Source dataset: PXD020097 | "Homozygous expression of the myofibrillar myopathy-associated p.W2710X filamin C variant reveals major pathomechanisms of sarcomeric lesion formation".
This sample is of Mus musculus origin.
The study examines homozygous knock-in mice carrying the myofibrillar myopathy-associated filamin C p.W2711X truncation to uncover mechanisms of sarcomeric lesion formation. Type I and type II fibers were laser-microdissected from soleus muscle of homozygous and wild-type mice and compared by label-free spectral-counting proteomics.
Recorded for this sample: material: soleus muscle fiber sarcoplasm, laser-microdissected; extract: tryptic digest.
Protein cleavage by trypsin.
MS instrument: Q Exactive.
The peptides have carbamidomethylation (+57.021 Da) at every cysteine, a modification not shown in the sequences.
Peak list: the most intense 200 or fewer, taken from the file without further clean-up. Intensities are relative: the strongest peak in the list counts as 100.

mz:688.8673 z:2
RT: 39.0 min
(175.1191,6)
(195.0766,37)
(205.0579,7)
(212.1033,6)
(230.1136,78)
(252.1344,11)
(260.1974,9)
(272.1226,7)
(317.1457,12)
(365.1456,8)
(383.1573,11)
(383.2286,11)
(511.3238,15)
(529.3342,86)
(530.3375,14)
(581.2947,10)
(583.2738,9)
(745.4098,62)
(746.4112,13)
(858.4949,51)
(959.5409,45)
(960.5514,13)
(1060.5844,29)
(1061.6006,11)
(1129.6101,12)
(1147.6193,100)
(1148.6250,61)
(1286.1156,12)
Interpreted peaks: 212.1033 b2-H2O, 230.1136 b2, 260.1974 y2, 317.1457 b3, 383.2286 internal PTAI, 511.3238 y5-H2O, 529.3342 y5, 530.3375 y5 13C, 745.4098 y7, 746.4112 y7 13C, 858.4949 y8, 959.5409 y9, 960.5514 y9 13C, 1060.5844 y10, 1129.6101 y11-H2O, 1147.6193 y11, 1148.6250 y11 13C
Likeliest peptide: TQSTTLSEPTAIK, 0.99
Molecular formula: C58H101N15O23; Calculated monoisotopic mass: 1375.7195 Da; Backbone bonds with an ion: 7 of 12; From protein: Dystrophin (Dmd, P11531); Observed mass: 1375.720 Da; Order not fixed by the main ion series: T1-Q2, S7-E8, P9-A11, I12-K13